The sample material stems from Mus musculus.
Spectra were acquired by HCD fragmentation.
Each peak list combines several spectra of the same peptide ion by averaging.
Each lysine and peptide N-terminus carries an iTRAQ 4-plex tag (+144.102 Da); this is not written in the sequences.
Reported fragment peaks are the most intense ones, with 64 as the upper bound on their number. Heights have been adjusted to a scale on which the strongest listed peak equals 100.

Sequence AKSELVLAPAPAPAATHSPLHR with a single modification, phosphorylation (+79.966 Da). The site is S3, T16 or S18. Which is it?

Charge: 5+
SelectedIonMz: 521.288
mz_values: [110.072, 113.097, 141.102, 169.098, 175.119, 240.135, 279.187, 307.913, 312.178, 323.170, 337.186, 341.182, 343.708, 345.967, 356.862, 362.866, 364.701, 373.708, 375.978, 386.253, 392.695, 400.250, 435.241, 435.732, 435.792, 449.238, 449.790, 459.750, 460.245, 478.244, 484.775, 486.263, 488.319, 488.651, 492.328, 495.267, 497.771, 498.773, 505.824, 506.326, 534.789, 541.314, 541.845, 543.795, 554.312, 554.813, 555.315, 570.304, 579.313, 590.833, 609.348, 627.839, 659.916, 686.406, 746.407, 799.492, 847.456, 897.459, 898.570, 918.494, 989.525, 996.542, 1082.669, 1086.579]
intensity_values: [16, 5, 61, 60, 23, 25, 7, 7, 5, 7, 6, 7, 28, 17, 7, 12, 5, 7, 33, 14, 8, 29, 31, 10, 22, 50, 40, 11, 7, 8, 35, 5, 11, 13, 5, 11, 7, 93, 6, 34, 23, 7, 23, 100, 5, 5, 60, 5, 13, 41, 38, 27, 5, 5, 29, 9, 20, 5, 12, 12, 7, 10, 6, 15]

AKS(+79.97)ELVLAPAPAPAATHSPLHR, modified at S3. Judged by b6^2 at 498.773, y10^2 at 543.795 and b7^2 at 555.315, the fit is to S3 and not to T16. On the basis of b6^2 at 498.773, y10^2 at 543.795 and b7^2 at 555.315, the site that fits is S3, not S18.

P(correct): 0.99
Marked peaks:
110.072,imm H
141.102,int. AP-CO
169.098,int. AP
175.119,y1
240.135,int. APA
279.187,b3-H3PO4^2
312.178,y2
337.186,int. APAP
341.182,int. PAAT
343.708,b4-H3PO4^2
362.866,y10^3
364.701,y6-H2O^2
373.708,y6^2
392.695,b4^2
400.250,b5-H3PO4^2
435.241,int. HSPL
449.238,b5^2
459.750,y8^2
460.245,y8^2 iso1
478.244,int. PAATH
486.263,y9-H2O^2
495.267,y9^2
498.773,b6^2
506.326,b7-H3PO4^2
534.789,y10-H2O^2
541.845,b8-H3PO4^2
543.795,y10^2
555.315,b7^2
570.304,y11-H2O^2
579.313,y11^2
590.833,b8^2
609.348,y5
627.839,y12^2
686.406,b4-H3PO4
746.407,y6
799.492,b5-H3PO4
847.456,y7
918.494,y8
989.525,y9
996.542,b6
1086.579,y10